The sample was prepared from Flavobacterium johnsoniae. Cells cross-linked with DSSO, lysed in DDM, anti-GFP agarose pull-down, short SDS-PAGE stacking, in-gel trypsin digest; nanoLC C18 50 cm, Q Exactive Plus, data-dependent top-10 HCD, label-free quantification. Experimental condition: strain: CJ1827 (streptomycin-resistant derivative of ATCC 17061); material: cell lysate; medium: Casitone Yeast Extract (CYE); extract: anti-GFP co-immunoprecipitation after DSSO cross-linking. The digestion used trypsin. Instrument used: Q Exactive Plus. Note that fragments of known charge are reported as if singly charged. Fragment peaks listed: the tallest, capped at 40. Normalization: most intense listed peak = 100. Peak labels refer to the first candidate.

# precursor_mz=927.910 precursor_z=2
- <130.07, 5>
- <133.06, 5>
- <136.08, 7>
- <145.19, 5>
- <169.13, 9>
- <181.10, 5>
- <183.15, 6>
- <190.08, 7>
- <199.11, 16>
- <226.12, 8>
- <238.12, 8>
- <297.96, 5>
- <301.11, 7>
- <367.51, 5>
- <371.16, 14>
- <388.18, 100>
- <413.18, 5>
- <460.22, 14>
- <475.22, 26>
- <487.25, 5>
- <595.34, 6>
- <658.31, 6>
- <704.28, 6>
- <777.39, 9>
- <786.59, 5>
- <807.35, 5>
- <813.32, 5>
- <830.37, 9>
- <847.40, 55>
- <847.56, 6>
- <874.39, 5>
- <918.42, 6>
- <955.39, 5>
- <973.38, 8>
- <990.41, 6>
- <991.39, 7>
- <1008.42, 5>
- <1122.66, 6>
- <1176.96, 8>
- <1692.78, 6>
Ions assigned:
m/z 133.06: y1
m/z 190.08: y2
m/z 388.18: y4
m/z 475.22: y5
m/z 847.40: y8
m/z 1008.42: b10
m/z 371.16: y4-NH3
m/z 830.37: y8-NH3
m/z 704.28: b7-NH3
m/z 990.41: b10-H2O
m/z 991.39: b10-NH3
m/z 181.10: int. PT-H2O
m/z 199.11: int. PT
m/z 226.12: int. PQ
m/z 460.22: int. PQFS
m/z 136.08: immonium Y
Peptide: TDGNLGYDTAPQFSPTGN (0.90)
Chemical formula: C79H115N21O31
Matched intensity: 67%
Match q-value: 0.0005
Protein's organism: Flavobacterium johnsoniae
Neutral mass: 1853.805 Da
Termini: one end was not made by the enzyme